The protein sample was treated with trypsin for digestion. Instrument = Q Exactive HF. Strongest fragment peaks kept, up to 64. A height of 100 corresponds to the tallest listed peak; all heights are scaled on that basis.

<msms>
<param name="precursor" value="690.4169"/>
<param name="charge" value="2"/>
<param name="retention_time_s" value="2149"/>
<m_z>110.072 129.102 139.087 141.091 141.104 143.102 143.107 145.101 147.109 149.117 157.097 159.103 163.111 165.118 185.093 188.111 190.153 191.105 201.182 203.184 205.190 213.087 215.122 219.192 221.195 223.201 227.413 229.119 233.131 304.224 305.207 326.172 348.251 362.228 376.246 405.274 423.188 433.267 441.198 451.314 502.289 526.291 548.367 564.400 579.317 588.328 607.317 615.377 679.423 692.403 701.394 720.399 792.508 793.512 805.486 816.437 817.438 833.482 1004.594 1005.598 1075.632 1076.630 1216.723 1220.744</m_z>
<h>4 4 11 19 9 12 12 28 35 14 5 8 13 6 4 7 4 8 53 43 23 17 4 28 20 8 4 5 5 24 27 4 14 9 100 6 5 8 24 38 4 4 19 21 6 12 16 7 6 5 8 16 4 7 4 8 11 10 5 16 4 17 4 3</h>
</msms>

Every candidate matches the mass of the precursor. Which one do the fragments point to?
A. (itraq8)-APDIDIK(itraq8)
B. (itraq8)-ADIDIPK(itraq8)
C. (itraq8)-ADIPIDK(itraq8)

It's A: (itraq8)-APDIDIK(itraq8).

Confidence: strong, 95%
Peak identities: 348.251: a1+, 376.246: b1+, 441.198: internal PDID, 451.314: y1+, 564.400: y2+, 588.328: b3+, 679.423: y3+, 792.508: y4+, 816.437: b5+, 1004.594: y6+